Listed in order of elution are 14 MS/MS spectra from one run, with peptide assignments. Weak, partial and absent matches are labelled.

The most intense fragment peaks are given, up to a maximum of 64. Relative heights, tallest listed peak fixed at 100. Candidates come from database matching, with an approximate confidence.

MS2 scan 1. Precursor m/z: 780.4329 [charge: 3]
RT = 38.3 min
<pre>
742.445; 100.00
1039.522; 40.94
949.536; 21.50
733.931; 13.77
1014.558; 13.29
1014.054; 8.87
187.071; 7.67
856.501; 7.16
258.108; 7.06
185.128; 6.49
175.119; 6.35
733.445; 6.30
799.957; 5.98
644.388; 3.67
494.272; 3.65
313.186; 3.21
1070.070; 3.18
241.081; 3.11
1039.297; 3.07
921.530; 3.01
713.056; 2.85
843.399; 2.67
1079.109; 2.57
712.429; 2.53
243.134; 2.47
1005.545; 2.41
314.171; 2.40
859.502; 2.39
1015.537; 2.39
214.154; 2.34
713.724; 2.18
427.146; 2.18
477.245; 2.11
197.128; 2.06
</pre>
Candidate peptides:
1. ALQEGEIDPVGAKRP(+15.99)VKVNFR (very low)
2. ALQEGEIDP(+15.99)VGAKRPVKVNFR (very low)
Too few site-determining ions to place the modification firmly.
Peak labels under the best match:
175.119	y1
644.388	y11^2
742.445	y13^2
799.957	y14^2
856.501	y15^2
949.536	y17^2
1014.054	y18^2
185.128	b2
313.186	b3
733.931	y13-NH3^2
1005.545	y18-NH3^2
187.071	internal-EG
197.128	internal-PV
243.134	internal-EI
258.108	internal-QE
1014.558	y18^2 13C

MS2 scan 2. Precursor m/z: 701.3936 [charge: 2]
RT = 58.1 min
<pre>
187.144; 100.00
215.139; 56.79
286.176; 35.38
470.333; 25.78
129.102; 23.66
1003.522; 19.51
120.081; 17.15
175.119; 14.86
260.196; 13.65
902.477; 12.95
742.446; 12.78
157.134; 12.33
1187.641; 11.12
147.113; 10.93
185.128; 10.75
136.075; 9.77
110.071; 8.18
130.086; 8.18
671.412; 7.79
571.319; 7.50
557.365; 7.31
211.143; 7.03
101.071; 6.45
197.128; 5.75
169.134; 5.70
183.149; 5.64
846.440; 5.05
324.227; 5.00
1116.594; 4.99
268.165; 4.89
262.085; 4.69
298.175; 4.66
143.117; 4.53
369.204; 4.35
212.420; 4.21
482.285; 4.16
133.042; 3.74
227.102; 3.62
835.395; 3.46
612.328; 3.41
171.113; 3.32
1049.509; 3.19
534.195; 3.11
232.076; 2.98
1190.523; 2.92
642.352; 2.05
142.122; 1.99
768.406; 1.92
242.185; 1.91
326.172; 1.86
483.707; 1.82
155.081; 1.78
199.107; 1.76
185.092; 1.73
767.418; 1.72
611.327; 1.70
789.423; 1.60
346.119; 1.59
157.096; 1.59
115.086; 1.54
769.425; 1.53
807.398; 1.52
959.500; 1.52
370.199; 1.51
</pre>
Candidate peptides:
1. TIALSC(+71.04)ANSPILK (medium)
Peak labels:
147.113	y1
260.196	y2
470.333	y4
557.365	y5
671.412	y6
742.446	y7
1003.522	y9
1187.641	y11
215.139	b2
286.176	b3
129.102	y1-H2O
130.086	y1-NH3
242.185	y2-H2O
642.352	y12-NH3^2
197.128	b2-H2O
268.165	b3-H2O
187.144	a2
157.096	internal-SP-CO
157.134	internal-IA-CO
183.149	internal-PI-CO
185.092	internal-SP
185.128	internal-IA
211.143	internal-PI
262.085	internal-SC(+71.04)
298.175	internal-SPI
324.227	internal-PIL

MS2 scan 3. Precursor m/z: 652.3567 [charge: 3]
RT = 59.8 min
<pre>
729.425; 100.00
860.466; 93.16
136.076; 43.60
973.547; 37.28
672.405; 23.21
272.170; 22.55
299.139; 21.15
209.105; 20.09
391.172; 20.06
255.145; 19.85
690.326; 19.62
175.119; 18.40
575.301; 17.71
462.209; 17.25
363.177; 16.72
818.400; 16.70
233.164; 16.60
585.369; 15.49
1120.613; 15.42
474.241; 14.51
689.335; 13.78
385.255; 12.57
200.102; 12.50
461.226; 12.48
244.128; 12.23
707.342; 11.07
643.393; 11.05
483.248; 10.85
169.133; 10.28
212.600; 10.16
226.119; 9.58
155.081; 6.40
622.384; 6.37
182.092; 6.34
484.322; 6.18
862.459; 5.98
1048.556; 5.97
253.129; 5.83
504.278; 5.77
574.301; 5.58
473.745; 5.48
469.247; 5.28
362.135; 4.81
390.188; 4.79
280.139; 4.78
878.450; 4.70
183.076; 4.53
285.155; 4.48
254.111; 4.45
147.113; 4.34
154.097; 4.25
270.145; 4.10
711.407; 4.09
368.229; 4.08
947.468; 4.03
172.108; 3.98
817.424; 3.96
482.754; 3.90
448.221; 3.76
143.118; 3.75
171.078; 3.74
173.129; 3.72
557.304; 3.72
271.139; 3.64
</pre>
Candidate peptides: unknown

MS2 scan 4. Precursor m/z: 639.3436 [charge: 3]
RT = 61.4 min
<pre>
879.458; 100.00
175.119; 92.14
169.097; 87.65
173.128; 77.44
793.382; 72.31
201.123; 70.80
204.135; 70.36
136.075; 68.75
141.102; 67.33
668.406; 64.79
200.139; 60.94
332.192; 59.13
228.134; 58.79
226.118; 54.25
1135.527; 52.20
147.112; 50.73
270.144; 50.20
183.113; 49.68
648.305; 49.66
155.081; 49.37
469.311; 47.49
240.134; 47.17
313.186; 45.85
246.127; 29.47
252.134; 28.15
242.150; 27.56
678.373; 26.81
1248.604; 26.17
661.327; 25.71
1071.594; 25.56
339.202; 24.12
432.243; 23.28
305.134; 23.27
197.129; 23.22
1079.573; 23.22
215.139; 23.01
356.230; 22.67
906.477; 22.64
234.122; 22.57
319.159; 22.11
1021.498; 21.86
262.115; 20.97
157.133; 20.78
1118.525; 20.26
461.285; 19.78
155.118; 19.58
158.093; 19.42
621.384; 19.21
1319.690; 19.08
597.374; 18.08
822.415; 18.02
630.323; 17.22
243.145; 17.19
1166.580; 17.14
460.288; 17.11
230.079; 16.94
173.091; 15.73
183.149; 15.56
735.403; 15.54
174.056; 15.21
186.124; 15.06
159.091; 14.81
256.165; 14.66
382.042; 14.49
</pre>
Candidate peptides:
1. KNIIQALNDLDW(+31.99)KGAGK (fairly high)
Calculated monoisotopic mass: 1915.0163 Da | Cleavages seen: 13 of 16 | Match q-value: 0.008 | Protein: Citryl-CoA lyase (HYPDE_38943, N0B8U3) | Order taken from the database: K1-N2, D11-W12, G14-A15
Peak labels:
147.112	y1
204.135	y2
332.192	y4
460.288	y5
793.382	y7
906.477	y8
1021.498	y9
1135.527	y10
1248.604	y11
243.145	b2
356.230	b3
469.311	b4
597.374	b5
668.406	b6
186.124	y2-H2O
661.327	y6-NH3
1118.525	y10-NH3
226.118	b2-NH3
339.202	b3-NH3
313.186	internal-IQA
159.091	imm(W)

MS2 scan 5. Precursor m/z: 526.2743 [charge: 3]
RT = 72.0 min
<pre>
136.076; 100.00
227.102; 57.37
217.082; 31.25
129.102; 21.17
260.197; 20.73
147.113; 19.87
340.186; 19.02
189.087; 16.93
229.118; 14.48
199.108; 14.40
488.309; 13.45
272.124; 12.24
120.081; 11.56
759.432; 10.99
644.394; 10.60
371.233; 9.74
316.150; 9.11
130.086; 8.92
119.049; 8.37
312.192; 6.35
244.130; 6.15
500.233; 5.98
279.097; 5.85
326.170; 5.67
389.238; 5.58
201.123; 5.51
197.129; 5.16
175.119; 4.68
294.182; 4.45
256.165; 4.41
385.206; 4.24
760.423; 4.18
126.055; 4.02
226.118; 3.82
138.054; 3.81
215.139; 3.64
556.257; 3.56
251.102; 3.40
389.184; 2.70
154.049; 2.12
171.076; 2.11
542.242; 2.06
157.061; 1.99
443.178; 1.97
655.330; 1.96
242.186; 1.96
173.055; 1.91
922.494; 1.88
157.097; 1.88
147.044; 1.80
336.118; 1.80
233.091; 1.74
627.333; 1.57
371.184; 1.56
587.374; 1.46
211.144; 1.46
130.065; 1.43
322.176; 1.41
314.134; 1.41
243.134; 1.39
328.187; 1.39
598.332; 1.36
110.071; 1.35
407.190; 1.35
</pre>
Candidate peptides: unidentified

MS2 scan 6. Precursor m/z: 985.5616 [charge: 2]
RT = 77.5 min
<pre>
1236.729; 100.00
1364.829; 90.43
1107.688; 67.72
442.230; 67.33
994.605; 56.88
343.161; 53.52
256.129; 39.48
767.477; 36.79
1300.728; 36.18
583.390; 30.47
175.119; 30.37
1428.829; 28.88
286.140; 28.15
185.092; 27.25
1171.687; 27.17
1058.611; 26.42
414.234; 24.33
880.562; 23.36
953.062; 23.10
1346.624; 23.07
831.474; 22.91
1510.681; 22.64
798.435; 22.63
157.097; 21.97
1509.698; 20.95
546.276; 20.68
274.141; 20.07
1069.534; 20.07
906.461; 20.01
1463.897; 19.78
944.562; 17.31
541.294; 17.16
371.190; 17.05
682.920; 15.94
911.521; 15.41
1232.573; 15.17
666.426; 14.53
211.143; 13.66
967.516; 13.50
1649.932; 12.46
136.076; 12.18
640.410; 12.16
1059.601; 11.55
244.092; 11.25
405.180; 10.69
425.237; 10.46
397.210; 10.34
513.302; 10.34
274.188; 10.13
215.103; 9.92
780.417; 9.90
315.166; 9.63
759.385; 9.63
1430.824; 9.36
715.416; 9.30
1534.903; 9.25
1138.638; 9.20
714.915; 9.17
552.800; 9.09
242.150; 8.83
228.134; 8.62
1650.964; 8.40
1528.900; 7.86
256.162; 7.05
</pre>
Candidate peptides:
1. GVVDAVKELEITMPIVVR with an M+2 precursor (fairly high)
Calculated monoisotopic mass: 1967.1125 Da | Cleavages seen: 10 of 17 | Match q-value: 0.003 | Protein: Succinate--CoA ligase [ADP-forming] subunit beta (sucC, A0A1I7NRW1) | Order taken from the database: G1-V2, K7-E8, E10-M13, P14-V16
Peak labels:
175.119	y1
274.188	y2
583.390	y5
157.097	b2
256.162	b3
371.190	b4
442.230	b5
541.294	b6
798.435	b8
911.521	b9
780.417	b8-H2O
414.234	a5
513.302	a6

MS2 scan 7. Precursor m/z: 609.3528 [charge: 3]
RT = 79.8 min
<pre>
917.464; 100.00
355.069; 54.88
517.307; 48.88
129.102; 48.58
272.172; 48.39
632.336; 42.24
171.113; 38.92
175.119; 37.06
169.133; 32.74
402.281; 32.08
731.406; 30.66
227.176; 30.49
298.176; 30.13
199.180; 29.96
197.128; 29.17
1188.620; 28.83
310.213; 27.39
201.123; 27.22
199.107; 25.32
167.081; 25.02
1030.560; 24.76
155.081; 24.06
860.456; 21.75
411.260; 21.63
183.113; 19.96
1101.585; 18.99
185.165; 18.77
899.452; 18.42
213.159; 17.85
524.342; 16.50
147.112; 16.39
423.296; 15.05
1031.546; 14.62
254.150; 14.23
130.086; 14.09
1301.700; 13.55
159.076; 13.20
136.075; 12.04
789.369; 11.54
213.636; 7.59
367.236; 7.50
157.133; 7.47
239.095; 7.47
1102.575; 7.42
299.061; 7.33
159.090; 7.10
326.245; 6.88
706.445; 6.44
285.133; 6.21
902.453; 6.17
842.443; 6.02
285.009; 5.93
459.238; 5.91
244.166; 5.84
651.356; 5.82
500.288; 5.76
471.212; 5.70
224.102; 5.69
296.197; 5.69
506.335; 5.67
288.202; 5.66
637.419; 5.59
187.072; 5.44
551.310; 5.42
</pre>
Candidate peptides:
1. TPVLILSALGEVDDRVK with an M+1 precursor (high)
Calculated monoisotopic mass: 1824.0357 Da | Cleavages seen: 14 of 16 | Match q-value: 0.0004 | Order taken from the database: T1-P2, R15-V16
Peak labels:
147.112	y1
402.281	y3
517.307	y4
632.336	y5
731.406	y6
860.456	y7
917.464	y8
459.238	y8^2
1030.560	y9
1101.585	y10
1188.620	y11
1301.700	y12
651.356	y12^2
199.107	b2
298.176	b3
411.260	b4
524.342	b5
637.419	b6
129.102	y1-H2O
130.086	y1-NH3
500.288	y4-NH3
842.443	y7-H2O
899.452	y8-H2O
506.335	b5-H2O
706.445	b7-H2O
171.113	a2
159.076	internal-SA
169.133	internal-PV-CO
183.113	internal-LS-H2O
185.165	internal-VL-CO
187.072	internal-GE
197.128	internal-PV
199.180	internal-LI-CO
201.123	internal-LS
213.159	internal-VL
227.176	internal-LI
310.213	internal-PVL
326.245	internal-VLI
423.296	internal-PVLI

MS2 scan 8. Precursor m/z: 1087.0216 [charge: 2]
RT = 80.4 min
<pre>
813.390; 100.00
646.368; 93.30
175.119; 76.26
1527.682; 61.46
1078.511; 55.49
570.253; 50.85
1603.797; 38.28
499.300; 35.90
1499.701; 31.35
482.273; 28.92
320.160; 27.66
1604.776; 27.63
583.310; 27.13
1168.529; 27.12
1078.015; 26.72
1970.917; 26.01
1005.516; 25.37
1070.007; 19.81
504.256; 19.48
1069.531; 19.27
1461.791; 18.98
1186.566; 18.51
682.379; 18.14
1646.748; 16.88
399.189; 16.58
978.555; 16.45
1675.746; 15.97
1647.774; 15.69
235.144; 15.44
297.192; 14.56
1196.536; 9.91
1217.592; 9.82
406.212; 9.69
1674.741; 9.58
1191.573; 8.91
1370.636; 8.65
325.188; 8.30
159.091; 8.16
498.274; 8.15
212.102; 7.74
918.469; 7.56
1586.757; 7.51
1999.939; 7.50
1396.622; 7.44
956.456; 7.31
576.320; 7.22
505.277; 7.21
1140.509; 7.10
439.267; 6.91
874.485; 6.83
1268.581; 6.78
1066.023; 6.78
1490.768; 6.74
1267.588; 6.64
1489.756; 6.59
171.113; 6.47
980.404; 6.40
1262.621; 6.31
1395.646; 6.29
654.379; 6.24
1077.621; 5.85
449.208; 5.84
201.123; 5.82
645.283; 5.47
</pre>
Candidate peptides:
1. VYGLDNVQAGEMVEFPGGIR with a sodium ion in place of a proton (+21.982 Da) (unlocalised) (fairly high)
Peak labels:
175.119	y1
499.300	y5
646.368	y6
874.485	y8
1005.516	y9
1191.573	y11
1262.621	y12
1489.756	y14
1603.797	y15
320.160	b3
570.253	b5
1168.529	b11
1527.682	b14
1674.741	b15
482.273	y5-NH3
1586.757	y15-NH3
235.144	a2
1646.748	a15
1078.015	p-H2O^2
1078.511	p-NH3^2
171.113	internal-GL
212.102	internal-PGG
325.188	internal-PGGI
1490.768	y14 13C
1675.746	b15 13C

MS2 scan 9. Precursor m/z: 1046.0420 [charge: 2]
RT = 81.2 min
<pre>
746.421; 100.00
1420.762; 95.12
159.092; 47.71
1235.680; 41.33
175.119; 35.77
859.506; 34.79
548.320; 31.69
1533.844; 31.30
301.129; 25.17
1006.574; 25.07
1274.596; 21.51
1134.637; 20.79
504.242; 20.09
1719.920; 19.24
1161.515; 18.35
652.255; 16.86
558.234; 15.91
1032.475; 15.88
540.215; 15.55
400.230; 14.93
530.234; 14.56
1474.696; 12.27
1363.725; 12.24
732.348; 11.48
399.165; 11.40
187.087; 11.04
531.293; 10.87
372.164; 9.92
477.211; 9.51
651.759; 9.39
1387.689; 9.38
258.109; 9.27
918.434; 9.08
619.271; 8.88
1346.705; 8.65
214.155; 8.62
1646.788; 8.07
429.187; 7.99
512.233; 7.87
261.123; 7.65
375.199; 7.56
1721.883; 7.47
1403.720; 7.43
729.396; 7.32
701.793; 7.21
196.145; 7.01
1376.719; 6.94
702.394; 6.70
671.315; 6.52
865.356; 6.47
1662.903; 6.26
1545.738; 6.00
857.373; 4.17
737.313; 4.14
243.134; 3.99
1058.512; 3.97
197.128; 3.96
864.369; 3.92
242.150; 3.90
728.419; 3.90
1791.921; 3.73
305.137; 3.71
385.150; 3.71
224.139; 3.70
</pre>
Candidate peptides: unassigned

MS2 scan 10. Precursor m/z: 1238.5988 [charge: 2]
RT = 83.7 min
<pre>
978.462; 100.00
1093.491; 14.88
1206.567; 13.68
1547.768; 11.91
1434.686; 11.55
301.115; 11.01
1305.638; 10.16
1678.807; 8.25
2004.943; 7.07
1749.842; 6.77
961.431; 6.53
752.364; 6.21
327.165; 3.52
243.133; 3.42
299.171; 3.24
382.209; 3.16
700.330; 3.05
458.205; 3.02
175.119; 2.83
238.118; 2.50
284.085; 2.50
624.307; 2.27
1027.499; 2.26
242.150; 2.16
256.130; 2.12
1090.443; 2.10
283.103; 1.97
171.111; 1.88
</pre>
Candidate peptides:
1. GIQGDPSAAMLEVLDPEQNSTFR with an M+1 precursor (high)
Calculated monoisotopic mass: 2474.1748 Da | Cleavages seen: 14 of 22 | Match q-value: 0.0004 | Protein: Lon protease (lon, A0A1I7MTX0) | Order taken from the database: G1-I2, G4-D5, P6-A8, P16-E17, N19-F22
Peak labels:
175.119	y1
624.307	y5
752.364	y6
978.462	y8
1093.491	y9
1206.567	y10
1305.638	y11
1434.686	y12
1547.768	y13
1678.807	y14
1749.842	y15
2004.943	y18
171.111	b2
299.171	b3
961.431	y8-NH3
238.118	internal-PSA-H2O
242.150	internal-IQ
243.133	internal-LE
256.130	internal-PSA
301.115	internal-QGD
327.165	internal-PSAA
458.205	internal-PSAAM

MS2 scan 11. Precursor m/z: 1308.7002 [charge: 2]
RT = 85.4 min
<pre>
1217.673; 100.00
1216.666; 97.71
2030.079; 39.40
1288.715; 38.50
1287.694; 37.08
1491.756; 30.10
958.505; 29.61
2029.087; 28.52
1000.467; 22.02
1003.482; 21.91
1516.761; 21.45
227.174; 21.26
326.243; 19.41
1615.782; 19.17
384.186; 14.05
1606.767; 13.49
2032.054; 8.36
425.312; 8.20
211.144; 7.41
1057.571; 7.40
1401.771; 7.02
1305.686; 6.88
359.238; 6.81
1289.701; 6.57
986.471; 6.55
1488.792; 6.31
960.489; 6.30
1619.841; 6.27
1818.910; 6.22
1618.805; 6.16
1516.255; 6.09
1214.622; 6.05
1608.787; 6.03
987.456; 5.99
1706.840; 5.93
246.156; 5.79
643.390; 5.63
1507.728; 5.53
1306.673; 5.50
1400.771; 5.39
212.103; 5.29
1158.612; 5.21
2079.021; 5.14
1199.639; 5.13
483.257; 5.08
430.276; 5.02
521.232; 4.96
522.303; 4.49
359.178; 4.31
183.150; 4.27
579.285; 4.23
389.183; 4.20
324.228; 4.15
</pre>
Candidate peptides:
1. LIVVLNDNDMSIAPPTGALSAYLAR with an M+2 precursor (medium)
2. LIVVLN(+0.98)DNDMSIAPPTGALSAYLAR with an M+1 precursor (very low)
3. LIVVLNDN(+0.98)DMSIAPPTGALSAYLAR with an M+1 precursor (very low)
The extra dalton could be deamidation or an isotope peak.
Protein: 1-deoxy-D-xylulose-5-phosphate synthase (dxs, A0A1I7NGN6)
Peak labels under the best match:
246.156	y2
359.238	y3
522.303	y4
1216.666	y12
1287.694	y13
1400.771	y14
227.174	b2
326.243	b3
425.312	b4
1214.622	b11
1199.639	y12-NH3
1217.673	y12 13C
1401.771	y14 13C

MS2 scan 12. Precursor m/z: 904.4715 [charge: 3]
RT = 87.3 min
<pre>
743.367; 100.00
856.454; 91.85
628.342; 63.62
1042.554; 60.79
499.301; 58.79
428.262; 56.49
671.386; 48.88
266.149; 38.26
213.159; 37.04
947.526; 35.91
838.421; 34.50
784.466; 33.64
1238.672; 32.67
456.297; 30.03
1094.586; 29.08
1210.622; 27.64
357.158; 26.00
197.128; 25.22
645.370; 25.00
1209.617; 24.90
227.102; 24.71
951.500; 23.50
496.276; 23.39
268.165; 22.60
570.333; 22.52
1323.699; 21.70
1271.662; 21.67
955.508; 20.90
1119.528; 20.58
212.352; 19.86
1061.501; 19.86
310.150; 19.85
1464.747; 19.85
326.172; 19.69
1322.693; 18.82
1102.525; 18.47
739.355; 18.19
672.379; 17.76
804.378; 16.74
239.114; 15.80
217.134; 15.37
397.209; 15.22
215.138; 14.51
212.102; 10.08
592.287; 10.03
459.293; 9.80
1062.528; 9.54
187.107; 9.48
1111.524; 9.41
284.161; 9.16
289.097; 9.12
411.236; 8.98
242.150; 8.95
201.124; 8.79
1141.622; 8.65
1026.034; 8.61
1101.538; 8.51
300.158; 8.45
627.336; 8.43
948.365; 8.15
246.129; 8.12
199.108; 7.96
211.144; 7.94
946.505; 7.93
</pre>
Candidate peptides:
1. THAPNAFVIC(+57.02)ITNPLDAMVWALQK with an M+1 precursor (fairly high)
Calculated monoisotopic mass: 2709.3771 Da | Cleavages seen: 11 of 23 | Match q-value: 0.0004 | Protein: Malate dehydrogenase (mdh, A0A1I7NSB6) | Order taken from the database: T1-H2, P4-A6, I11-N13, P14-D16, A17-V19, A21-K24
Peak labels:
459.293	y4
645.370	y5
946.505	y8
1271.662	y11
239.114	b2
310.150	b3
592.287	b6
739.355	b7
838.421	b8
951.500	b9
1111.524	b10
628.342	y5-NH3
627.336	y11-H2O^2
1209.617	b22-H2O^2

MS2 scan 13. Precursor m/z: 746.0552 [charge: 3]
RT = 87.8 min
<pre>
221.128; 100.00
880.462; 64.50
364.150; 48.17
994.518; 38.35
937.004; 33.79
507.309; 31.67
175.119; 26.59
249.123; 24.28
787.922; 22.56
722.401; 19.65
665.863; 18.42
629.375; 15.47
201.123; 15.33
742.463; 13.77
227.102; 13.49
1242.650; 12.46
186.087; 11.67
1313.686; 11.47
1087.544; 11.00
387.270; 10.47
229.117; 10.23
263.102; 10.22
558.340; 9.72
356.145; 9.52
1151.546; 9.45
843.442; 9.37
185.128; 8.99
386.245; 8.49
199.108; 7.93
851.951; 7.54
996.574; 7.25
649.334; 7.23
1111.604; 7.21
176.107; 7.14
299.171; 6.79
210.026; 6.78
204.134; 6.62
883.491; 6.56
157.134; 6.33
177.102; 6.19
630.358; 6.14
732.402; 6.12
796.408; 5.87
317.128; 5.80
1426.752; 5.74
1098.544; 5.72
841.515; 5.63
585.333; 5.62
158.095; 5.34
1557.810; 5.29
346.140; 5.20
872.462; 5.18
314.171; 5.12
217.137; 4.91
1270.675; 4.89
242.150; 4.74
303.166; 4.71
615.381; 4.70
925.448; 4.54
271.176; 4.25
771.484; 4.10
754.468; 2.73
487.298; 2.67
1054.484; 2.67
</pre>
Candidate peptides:
1. LAELGVFGLALPEEFGGM(+15.99)ALGK with an M+1 precursor (medium)
Peak labels:
204.134	y2
649.334	y7
796.408	y8
925.448	y9
1054.484	y10
1151.546	y11
185.128	b2
314.171	b3
585.333	y7-CH4SO
732.402	y8-CH4SO
1087.544	y11-CH4SO
157.134	a2

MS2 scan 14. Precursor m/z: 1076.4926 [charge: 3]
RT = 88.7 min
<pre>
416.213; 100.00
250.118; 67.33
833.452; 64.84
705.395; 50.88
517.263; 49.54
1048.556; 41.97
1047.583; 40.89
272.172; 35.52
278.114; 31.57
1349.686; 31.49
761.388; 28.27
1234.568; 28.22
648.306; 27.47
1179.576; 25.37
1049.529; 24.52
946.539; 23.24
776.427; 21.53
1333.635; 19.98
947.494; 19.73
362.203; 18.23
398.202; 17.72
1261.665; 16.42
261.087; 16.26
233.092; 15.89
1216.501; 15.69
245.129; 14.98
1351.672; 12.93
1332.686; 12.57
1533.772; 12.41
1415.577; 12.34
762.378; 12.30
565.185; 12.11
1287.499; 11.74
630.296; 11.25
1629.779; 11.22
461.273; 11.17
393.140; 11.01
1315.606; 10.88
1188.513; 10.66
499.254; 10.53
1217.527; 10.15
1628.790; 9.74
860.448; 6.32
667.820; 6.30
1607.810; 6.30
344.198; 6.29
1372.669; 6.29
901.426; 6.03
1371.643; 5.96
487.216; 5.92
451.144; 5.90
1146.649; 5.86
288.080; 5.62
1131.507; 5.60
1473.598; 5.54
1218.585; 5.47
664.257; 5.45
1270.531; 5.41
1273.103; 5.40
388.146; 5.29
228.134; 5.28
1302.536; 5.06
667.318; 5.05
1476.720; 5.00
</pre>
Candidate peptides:
1. NYDGDVQSDTVAQGFGSLGLM(+15.99)TSVLMSPDGK plus a sodium ion in place of a proton (+21.982 Da), site not determined (very low)
2. NYDGDVQSDTVAQGFGSLGLMTSVLM(+15.99)SPDGK + a sodium ion in place of a proton (+21.982 Da) (site open) (very low)
Too few site-determining ions to place the modification firmly.
Peak labels under the best match:
416.213	y4
1351.672	y13
1218.585	y24^2
278.114	b2
393.140	b3
565.185	b5
664.257	b6
1287.499	b12
1415.577	b13
398.202	y4-H2O
1333.635	y13-H2O
667.318	y13-H2O^2
667.820	y13-NH3^2
1533.772	y15-H2O
261.087	b2-NH3
250.118	a2
288.080	internal-DGD
344.198	internal-VLM
451.144	internal-YDGD

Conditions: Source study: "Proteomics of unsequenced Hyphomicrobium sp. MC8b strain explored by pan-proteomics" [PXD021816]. The sample was sourced from Hyphomicrobium sp. MC8b. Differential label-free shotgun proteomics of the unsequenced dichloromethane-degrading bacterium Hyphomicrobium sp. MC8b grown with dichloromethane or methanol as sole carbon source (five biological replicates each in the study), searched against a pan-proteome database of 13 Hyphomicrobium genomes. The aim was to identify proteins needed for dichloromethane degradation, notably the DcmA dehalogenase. Experimental condition: strain: MC8b; material: cells; medium: mineral minimal medium; time: exponential phase; genome: PRJEB40967. Proteins were proteolysed with trypsin. What were the spectra measured on? Q Exactive HF.